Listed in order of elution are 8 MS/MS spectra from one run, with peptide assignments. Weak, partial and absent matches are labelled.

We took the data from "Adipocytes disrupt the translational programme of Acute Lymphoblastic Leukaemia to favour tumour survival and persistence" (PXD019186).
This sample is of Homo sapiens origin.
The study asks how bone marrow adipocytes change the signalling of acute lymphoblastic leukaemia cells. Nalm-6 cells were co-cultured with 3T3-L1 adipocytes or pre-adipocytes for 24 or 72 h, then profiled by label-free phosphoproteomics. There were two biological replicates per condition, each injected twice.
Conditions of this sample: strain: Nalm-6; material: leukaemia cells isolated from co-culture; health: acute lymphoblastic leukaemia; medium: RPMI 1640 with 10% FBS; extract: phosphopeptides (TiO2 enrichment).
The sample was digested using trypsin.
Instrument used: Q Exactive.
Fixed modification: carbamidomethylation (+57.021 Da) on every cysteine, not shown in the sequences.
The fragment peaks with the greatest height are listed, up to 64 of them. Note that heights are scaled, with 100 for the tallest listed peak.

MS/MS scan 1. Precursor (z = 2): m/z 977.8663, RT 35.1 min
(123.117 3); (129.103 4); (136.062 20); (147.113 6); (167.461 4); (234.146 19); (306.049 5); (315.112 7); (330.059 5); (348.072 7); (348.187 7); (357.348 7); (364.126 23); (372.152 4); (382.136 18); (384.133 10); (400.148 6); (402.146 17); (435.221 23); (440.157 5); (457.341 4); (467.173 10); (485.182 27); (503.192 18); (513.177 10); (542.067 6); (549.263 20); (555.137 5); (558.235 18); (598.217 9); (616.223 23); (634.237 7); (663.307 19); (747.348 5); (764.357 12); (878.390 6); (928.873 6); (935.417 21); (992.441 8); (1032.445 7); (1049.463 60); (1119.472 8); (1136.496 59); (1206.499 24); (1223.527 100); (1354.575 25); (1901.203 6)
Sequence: MS[+79.9663]GGSTMSSGGGNTNNSNSK [65%]; alternatively MSGGS[+79.9663]TMSSGGGNTNNSNSK [30%]
The site of the modification is ambiguous.
Source protein: LIM domain-binding protein 1 (LDB1, Q86U70) | Neutral mass: 1953.718 Da
Fragment annotation for the leading candidate: {"y1-18": 129.103, "y1": 147.113, "y2": 234.146, "b4-98": 315.112, "y3": 348.187, "b5-98": 402.146, "y4": 435.221, "b6-98": 503.192, "y5": 549.263, "b7-98": 634.237, "y6": 663.307, "y7": 764.357, "p-98^2": 928.873, "y9": 935.417, "y10": 992.441, "y11-17": 1032.445, "y11": 1049.463, "y12-17": 1119.472, "y12": 1136.496, "y13-17": 1206.499, "y13": 1223.527, "y14": 1354.575}

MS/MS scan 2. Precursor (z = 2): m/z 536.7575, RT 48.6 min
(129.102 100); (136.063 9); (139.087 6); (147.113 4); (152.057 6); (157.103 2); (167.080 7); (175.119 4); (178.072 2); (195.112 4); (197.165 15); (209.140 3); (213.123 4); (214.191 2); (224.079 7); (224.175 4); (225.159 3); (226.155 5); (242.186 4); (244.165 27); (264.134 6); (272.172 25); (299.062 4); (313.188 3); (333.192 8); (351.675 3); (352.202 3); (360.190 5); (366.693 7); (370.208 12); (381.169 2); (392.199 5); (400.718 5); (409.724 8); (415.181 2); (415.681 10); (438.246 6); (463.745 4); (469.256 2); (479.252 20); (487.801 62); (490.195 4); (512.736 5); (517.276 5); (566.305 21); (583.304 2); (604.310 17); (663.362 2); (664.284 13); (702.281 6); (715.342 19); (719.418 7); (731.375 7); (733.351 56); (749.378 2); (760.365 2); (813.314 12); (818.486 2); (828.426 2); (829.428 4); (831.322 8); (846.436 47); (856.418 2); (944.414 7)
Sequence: KIESFGS[+79.9663]PK [99%]
Mods: phosphorylation on S7 | Elemental formula: C45H74N11O17P | Precursor error: +0.3 ppm | Bonds covered: 5 of 8 | Source protein: E3 SUMO-protein ligase RanBP2 (RANBP2, P49792) | Neutral mass: 1071.500 Da
Fragment annotation: {"y1-18": 129.102, "y1": 147.113, "a2": 214.191, "b2-18": 224.175, "b2-17": 225.159, "y2-18": 226.155, "b2": 242.186, "y2": 244.165, "y3-98": 313.188, "y4-98": 370.208, "b7^2": 415.181, "y5-98": 517.276, "y6-98": 604.310, "y6": 702.281, "b7-98": 731.375, "y7-98": 733.351, "y7-18": 813.314, "b8-98": 828.426, "y7": 831.322, "y8-98": 846.436, "y8": 944.414}

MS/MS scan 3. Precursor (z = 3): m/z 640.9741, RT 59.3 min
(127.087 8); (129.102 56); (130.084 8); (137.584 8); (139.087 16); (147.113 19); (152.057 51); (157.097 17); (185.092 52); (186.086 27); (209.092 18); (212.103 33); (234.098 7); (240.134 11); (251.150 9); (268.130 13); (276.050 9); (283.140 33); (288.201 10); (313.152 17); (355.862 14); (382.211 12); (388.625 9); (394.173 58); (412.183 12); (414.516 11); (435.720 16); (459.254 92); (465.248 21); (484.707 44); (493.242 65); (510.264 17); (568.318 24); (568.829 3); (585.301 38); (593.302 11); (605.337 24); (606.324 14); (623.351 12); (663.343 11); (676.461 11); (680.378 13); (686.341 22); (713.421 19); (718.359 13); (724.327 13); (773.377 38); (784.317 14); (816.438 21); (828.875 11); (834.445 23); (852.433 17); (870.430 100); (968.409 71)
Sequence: QPGQVIGATTPSTGS[+79.9663]PTNK [98%]
Mods: phosphorylation on S15 | Elemental formula: C77H130N23O32P | Precursor error: +0.8 ppm | Bonds covered: 8 of 18 | Source protein: YEATS domain-containing protein 2 (YEATS2, Q9ULM3) | Neutral mass: 1919.900 Da
Fragment annotation: {"y1-18": 129.102, "y1-17": 130.084, "y1": 147.113, "internal-PS-28": 157.097, "internal-PS": 185.092, "internal-GQ": 186.086, "b2-17": 209.092, "b3": 283.140, "internal-PTN": 313.152, "internal-PGQV": 382.211, "b4-17": 394.173, "y9-98^2": 435.720, "y4": 459.254, "y9^2": 484.707, "b5-17": 493.242, "b5": 510.264, "y6-98": 585.301, "b6-18": 605.337, "b6-17": 606.324, "b6": 623.351, "b7-17": 663.343, "b7": 680.378, "y7-98": 686.341, "y8-98": 773.377, "y7": 784.317, "b9-18": 834.445, "y9-98": 870.430, "y9": 968.409}

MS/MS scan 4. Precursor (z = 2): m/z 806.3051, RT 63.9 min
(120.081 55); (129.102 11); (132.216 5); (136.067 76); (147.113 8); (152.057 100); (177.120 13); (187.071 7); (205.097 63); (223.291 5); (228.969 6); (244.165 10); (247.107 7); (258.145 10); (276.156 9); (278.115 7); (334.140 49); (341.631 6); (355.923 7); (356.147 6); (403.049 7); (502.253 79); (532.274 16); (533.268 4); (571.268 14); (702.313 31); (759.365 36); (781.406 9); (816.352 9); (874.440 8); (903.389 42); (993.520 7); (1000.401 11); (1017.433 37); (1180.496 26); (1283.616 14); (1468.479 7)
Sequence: FGEYNSNMS[+79.9663]PEEK [99%]
Mods: phosphorylation on S9 | Elemental formula: C65H95N16O28PS | Precursor error: -0.2 ppm | Bonds covered: 5 of 12 | Source protein: Nucleolar protein 14 (NOP14, P78316) | Neutral mass: 1610.596 Da
Fragment annotation: {"F immonium": 120.081, "y1-18": 129.102, "y1": 147.113, "internal-GE": 187.071, "b2": 205.097, "y2-18": 258.145, "y2": 276.156, "internal-YN": 278.115, "b3": 334.140, "internal-PEE": 356.147, "y4": 502.253, "y5-98": 571.268, "y6-98": 702.313, "y7-98": 816.352, "y8-98": 903.389, "y9-98": 1017.433, "y10-98": 1180.496}

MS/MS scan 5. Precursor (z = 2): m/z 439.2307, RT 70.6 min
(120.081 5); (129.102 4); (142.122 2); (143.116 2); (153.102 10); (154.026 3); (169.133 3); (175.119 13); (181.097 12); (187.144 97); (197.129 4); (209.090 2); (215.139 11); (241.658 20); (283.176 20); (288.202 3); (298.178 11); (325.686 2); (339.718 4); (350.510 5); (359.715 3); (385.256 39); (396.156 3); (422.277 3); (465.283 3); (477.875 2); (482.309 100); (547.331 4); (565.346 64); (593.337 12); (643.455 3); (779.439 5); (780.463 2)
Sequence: TLT[+79.9663]PPLR [99%]
Mods: phosphorylation on T3 | Elemental formula: C36H65N10O13P | Precursor error: -0.2 ppm | Bonds covered: 5 of 6 | Source protein: Zinc finger CCCH domain-containing protein 13 (ZC3H13, Q5T200) | Neutral mass: 876.447 Da
Fragment annotation: {"y1": 175.119, "a2": 187.144, "b2-18": 197.129, "b2": 215.139, "y4^2": 241.658, "y5-98^2": 283.176, "y2": 288.202, "b3-98": 298.178, "y6-98^2": 339.718, "y3": 385.256, "b3": 396.156, "y4-17": 465.283, "y4": 482.309, "y5-98": 565.346}

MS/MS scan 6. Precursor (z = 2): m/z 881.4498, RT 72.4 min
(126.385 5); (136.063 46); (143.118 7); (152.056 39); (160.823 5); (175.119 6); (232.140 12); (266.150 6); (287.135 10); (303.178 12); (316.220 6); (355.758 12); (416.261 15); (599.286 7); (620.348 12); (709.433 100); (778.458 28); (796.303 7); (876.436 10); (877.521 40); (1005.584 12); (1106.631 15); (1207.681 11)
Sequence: AVTGQTTQVS[+79.9663]PPVIAGR [99%]
Mods: phosphorylation on S10 | Elemental formula: C72H125N22O27P | Precursor error: +1.6 ppm | Bonds covered: 6 of 16 | Source protein: Protein lin-54 homolog (LIN54, Q6MZP7) | Neutral mass: 1760.885 Da
Fragment annotation: {"a2": 143.118, "y1": 175.119, "y2": 232.140, "internal-TGQ": 287.135, "y3": 303.178, "y4": 416.261, "y7": 709.433, "y8-98": 778.458, "y8": 876.436, "y9-98": 877.521, "y10-98": 1005.584, "y11-98": 1106.631, "y12-98": 1207.681}

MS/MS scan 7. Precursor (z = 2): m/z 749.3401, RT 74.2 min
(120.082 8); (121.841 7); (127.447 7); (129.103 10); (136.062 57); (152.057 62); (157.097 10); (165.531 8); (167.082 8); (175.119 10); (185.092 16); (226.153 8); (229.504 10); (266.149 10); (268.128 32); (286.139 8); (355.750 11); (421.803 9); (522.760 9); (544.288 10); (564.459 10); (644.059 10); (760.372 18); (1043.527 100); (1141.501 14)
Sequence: SPTAPSVFS[+79.9663]PTGNR [90%]
Mods: phosphorylation on S9 | Elemental formula: C61H97N18O24P | Precursor error: -0.3 ppm | Bonds covered: 5 of 13 | Source protein: Negative elongation factor A (NELFA, Q9H3P2) | Neutral mass: 1496.666 Da
Fragment annotation: {"F immonium": 120.082, "a2": 157.097, "b2-18": 167.082, "y1": 175.119, "b2": 185.092, "b3-18": 268.128, "b3": 286.139, "y5": 544.288, "y7-98": 760.372, "y10-98": 1043.527, "y10": 1141.501}

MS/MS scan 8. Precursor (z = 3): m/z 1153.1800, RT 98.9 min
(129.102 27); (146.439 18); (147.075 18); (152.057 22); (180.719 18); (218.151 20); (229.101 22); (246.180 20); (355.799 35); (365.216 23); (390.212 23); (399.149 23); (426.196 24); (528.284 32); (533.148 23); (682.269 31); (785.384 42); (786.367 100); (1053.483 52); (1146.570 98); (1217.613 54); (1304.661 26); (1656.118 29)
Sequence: KTPEGDASPST[+79.9663]PEENETTTTSAFTIQEYFAK [40%]; alternatively KTPEGDASPS[+79.9663]TPEENETTTTSAFTIQEYFAK [25%]; alternatively KTPEGDASPSTPEENETT[+79.9663]TTSAFTIQEYFAK [10%]; alternatively KTPEGDASPSTPEENET[+79.9663]TTTSAFTIQEYFAK [5%]
The site of the modification is ambiguous.
Neutral mass: 3456.518 Da
Fragment annotation for the leading candidate: {"y1-18": 129.102, "y2": 218.151, "y3": 365.216, "internal-PEGD": 399.149, "y4": 528.284, "y6": 785.384, "b8": 786.367, "b11-98": 1053.483, "y9": 1146.570, "y10": 1217.613, "y11": 1304.661}